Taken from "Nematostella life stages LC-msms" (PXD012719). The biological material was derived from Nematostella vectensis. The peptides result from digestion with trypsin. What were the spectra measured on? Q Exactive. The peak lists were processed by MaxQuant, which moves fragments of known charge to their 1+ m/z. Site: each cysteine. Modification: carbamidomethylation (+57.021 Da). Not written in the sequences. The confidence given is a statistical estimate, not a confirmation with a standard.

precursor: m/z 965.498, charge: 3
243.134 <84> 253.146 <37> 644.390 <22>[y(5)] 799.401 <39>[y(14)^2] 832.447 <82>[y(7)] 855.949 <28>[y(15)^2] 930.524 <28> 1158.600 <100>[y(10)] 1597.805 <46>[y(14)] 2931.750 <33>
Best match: EALAIMWALGQLPNNNPTQGMAVWLR (prob. 0.60)
Neutral mass: 2893.472 Da